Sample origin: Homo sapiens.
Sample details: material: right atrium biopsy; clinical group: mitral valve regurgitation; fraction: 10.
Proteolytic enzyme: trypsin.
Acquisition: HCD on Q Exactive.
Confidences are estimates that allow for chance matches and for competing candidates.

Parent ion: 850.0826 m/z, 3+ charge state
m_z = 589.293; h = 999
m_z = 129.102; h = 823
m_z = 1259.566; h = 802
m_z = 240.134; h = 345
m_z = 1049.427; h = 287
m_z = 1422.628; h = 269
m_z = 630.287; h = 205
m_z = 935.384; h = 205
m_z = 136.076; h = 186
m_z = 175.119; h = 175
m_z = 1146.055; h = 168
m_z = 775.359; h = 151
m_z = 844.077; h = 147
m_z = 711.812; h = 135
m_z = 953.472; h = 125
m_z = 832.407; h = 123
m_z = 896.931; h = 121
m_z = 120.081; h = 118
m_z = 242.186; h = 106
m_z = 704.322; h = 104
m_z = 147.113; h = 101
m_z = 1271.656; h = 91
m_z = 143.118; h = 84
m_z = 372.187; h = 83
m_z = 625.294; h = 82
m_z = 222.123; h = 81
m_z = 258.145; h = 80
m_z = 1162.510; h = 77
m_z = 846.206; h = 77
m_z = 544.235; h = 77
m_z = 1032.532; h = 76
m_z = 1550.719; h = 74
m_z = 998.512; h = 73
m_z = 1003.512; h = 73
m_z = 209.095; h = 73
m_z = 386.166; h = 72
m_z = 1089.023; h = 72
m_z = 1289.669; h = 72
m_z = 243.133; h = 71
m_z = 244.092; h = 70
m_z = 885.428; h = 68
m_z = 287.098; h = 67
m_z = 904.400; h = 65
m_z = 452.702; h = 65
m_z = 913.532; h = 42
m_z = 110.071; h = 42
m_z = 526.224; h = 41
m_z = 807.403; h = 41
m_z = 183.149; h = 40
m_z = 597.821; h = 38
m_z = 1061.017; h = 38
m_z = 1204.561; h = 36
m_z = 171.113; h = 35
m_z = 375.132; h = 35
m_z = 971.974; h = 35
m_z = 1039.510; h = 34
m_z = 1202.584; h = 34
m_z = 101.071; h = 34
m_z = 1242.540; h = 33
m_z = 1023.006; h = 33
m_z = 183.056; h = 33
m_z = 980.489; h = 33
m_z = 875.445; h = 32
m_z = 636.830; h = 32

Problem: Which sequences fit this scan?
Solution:
- EKNGDVIELKYPLNC(+57.02)ADPTSER	almost certain

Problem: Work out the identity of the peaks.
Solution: y5 = 589.29, y11 = 1259.57, b2-H2O = 240.13, y9 = 1049.43, y12 = 1422.63, y11++ = 630.29, y8 = 935.38, Imm-Y = 136.08, y1 = 175.12, y20++ = 1146.06, y7 = 775.36, prec-H2O+++ = 844.08, y12++ = 711.81, y16++ = 953.47, y14++ = 832.41, y15++ = 896.93, int LK = 242.19, y6 = 704.32, b11-H2O = 1271.66, b3 = 372.19, b6-H2O = 625.29, b2 = 258.15, y10 = 1162.51, b5 = 544.24, y13 = 1550.72, b9 = 998.51, int NGDV = 386.17, y19++ = 1089.02, b11 = 1289.67, int IE = 243.13, b8 = 885.43, int NGD = 287.10, b5-H2O = 526.22, b17-NH3++ = 971.97, y11-NH3 = 1242.54, b17++ = 980.49, b11-NH3++ = 636.83

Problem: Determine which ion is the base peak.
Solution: m/z 589.293 is assigned as y5, that is, the last 5 residues (PTSER), charge 1+.

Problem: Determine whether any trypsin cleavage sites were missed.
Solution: Missed sites: 2, after K2 and K10.

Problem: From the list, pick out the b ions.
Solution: b2, b3, b5, b8, b9, b11 and b17.

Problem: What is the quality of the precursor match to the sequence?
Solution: Calc. m/z 850.0831, error -0.6 ppm.